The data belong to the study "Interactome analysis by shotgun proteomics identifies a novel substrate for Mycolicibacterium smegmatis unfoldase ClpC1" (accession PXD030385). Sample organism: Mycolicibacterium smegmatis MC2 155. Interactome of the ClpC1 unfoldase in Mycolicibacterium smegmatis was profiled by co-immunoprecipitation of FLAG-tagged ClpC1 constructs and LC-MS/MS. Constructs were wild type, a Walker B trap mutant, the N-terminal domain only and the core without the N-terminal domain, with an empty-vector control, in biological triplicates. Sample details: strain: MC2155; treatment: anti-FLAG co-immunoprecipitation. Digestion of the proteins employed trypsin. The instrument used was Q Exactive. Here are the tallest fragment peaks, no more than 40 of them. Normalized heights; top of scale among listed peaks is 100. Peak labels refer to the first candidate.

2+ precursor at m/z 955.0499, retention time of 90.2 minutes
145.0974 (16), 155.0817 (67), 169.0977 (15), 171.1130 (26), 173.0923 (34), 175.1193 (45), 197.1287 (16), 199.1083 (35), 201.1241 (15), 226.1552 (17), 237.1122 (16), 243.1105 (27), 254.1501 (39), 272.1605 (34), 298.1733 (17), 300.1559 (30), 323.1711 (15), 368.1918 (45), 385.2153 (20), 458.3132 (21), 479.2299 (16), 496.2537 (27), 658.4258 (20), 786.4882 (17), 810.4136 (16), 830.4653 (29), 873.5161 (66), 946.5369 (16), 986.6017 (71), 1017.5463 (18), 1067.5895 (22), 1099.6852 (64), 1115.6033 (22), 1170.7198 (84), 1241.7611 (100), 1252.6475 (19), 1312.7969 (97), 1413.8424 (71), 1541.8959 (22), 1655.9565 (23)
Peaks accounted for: 175.1193 -> y1+ +R; 458.3132 -> y4+ +GLL; 658.4258 -> y6+ +TV; 786.4882 -> y7+ +Q; 873.5161 -> y8+ +S; 986.6017 -> y9+ +L; 1099.6852 -> y10+ +L; 1170.7198 -> y11+ +A; 1241.7611 -> y12+ +A; 1312.7969 -> y13+ +A; 1413.8424 -> y14+ +T; 1541.8959 -> y15+ +Q; 1655.9565 -> y16+ +N; 155.0817 -> b2+ +PG; 254.1501 -> b3+ +V; 368.1918 -> b4+ +N; 496.2537 -> b5+ +Q; 810.4136 -> b9+; 479.2299 -> b5-NH3+; 226.1552 -> a3+; 946.5369 -> precursor-NH3++; 145.0974 -> internal TA-CO; 171.1130 -> internal GL; 173.0923 -> internal TA; 201.1241 -> internal LS; 243.1105 -> internal NQ
Peptide matches:
  PGVNQTAAALLSQTVGLLR, probability 99%
Theoretical neutral mass: 1908.0793 Da | Error: +3.1 ppm | Cleavages seen: 14 of 18 | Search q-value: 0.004 | Measured neutral mass: 1908.085 Da | Residues the ladder does not order: P1-G2, T14-V15, G16-L18